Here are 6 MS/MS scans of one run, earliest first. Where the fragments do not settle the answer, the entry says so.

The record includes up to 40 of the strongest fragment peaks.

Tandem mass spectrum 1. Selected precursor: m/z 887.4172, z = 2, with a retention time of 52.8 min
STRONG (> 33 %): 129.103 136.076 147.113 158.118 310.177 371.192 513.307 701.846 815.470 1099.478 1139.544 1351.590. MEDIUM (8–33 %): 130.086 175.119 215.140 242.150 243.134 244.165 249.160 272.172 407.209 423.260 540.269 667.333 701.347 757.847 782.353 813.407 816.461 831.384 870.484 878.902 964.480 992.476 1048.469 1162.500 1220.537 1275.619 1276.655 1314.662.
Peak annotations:
y1-H2O	129.103
y1-NH3	130.086
Imm-Y	136.076
y1	147.113
a2	215.140
internal QL	242.150
b2	243.134
y2	310.177
b3	371.192
y3	423.260
y5	667.333
y12-NH3²⁺	757.847
y6	782.353
precursor-NH3²⁺	878.902
a8	964.480
b8	992.476
y8	1048.469
y9	1162.500
b11	1351.590
Candidates:
* IEQLQNHEN(deam)EDIYK	0.99
Elemental formula: C76H116N20O29
Protein: Importin subunit alpha-3 (KPNA4, O00629)
Residues: 462-475

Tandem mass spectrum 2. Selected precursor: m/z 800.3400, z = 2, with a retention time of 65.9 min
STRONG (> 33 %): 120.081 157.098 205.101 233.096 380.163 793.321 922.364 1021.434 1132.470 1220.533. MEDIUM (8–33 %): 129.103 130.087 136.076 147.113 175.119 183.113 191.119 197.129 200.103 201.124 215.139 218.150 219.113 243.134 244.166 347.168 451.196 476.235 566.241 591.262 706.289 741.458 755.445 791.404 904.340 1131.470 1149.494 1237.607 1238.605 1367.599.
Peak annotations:
Imm-F	120.081
y1-H2O	129.103
y1-NH3	130.087
y1	147.113
internal FA-CO	191.119
internal AQ	200.103
y2-NH3	201.124
a2	205.101
y2	218.150
internal FA	219.113
b2	233.096
b3	380.163
y4	476.235
y10-H2O²⁺	566.241
y5	591.262
y6	706.289
y7	793.321
y8	922.364
y9	1021.434
y10-NH3	1132.470
y10	1149.494
y11	1220.533
y12	1367.599
Candidates:
* TMFAQVESDDEEAK	0.90
Elemental formula: C66H102N16O28S
Protein: WD repeat-containing protein 70 (WDR70, Q9NW82)
Residues: 631-644

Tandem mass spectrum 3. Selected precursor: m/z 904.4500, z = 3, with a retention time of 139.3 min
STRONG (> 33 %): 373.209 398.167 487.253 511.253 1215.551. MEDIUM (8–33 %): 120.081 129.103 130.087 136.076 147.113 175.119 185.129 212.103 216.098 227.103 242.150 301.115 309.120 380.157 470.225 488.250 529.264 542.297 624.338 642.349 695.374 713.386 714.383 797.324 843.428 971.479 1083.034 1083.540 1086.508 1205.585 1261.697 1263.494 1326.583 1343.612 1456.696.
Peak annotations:
y1-H2O	129.103
y1-NH3	130.087
y1	147.113
internal AL	185.129
internal NP	212.103
internal AGS	216.098
internal PE	227.103
internal LQ	242.150
y3	373.209
b5-H2O	398.167
y4-NH3	470.225
y4	487.253
b6-H2O	511.253
b6	529.264
b7-H2O	624.338
b7	642.349
b8-H2O	695.374
b8	713.386
y6	714.383
y7	843.428
y8	971.479
y19-H2O²⁺	1083.034
y19-NH3²⁺	1083.540
y9	1086.508
y10	1215.551
y11-NH3	1326.583
y11	1343.612
y12	1456.696
Candidates:
* EAGSALLALQQ(deam)TALQEDQENINPEK	0.50
* EAGSALLALQ(deam)QTALQEDQENINPEK	0.45
* EAGSALLALQQTALQEDQENINPEK picked at isotope +1	0.05
Protein: Cyclin-A2 (CCNA2, P20248)
Residues: 13-37

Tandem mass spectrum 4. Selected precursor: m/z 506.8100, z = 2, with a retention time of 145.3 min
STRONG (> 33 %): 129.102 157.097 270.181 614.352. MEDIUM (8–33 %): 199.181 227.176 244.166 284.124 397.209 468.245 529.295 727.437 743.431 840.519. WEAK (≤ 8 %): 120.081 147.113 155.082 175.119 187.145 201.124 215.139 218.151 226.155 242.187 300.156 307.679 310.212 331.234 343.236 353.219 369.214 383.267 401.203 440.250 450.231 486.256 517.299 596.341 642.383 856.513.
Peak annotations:
a1	129.102
y1	147.113
b1	157.097
internal LT-CO	187.145
internal LT	215.139
y2-H2O	226.155
a2	242.187
y2	244.166
b2	270.181
internal LGE	300.156
y3	343.236
b3-H2O	353.219
internal TLGE	401.203
y5	529.295
y6	642.383
y7	743.431
y8	856.513
Candidates:
* (carb)-ILTLGEVPK	0.90
Elemental formula: C46H81N11O14
Protein: Exportin-7 (XPO7, Q9UIA9)
Residues: 813-821

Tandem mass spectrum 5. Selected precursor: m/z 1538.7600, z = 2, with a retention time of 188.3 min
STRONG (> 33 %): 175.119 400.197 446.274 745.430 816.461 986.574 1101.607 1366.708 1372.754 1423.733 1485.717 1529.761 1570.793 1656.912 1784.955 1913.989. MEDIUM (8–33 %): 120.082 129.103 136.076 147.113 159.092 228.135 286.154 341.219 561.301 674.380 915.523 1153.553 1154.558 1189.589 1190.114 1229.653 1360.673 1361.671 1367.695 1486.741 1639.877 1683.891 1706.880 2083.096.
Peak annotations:
Imm-F	120.082
Imm-Y	136.076
Imm-W	159.092
y1	175.119
b2	286.154
b3	400.197
y4	446.274
y5	561.301
y6	674.380
y7	745.430
y8	816.461
y9	915.523
y10	986.574
y11	1101.607
y12	1229.653
y13	1366.708
y14	1423.733
precursor-NH3²⁺	1529.761
y15	1570.793
y16	1683.891
y17	1784.955
y18	1913.989
Candidates:
* VWNVAENSYVETLFGHQDAVAALDALSR picked at isotope +1	0.60
* VWNVAEN(deam)SYVETLFGHQDAVAALDALSR	0.25
Either deamidation, or the instrument picked a heavier isotope.
Protein: U3 small nucleolar RNA-interacting protein 2 (RRP9, O43818)
Residues: 267-294

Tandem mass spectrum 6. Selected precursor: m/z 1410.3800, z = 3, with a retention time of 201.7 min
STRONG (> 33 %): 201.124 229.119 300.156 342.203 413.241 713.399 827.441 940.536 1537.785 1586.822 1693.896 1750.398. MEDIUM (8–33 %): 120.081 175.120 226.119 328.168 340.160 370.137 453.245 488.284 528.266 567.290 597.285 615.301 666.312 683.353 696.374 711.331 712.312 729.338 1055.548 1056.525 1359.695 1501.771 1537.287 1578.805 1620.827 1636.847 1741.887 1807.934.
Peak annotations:
a2	201.124
internal PQ	226.119
b2	229.119
internal IAD	300.156
internal PMV	328.168
internal NPQ	340.160
b3	342.203
b4	413.241
internal LNPQ	453.245
y4	488.284
b5	528.266
internal PQNIN	567.290
b6-H2O	597.285
b6	615.301
y6-NH3	696.374
b7-H2O	711.331
b7-NH3	712.312
y6	713.399
b7	729.338
y7	827.441
y9	1055.548
y25²⁺	1359.695
y28²⁺	1501.771
y29²⁺	1537.287
y29²⁺ iso1	1537.785
y30²⁺	1586.822
y15	1693.896
y33-NH3²⁺	1741.887
y33²⁺	1750.398
Candidates:
* DLIADSNPMVVANAVAALSEISESHPNSNLLDLNPQNINK picked at isotope +1	0.90
Elemental formula: C180H295N51O64S
Protein: AP-2 complex subunit beta (AP2B1, P63010)
Residues: 167-206

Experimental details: Sampled organism(s): Homo sapiens. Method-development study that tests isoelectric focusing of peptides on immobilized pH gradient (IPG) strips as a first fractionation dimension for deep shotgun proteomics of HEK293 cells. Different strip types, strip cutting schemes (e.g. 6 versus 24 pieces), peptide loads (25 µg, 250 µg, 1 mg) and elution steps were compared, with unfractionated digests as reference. Conditions of this sample: run type: fraction series; strain: HEK293; material: cells; dose: 250 µg peptide; fraction: 02. Cleaved with trypsin. Fragmentation technique: HCD.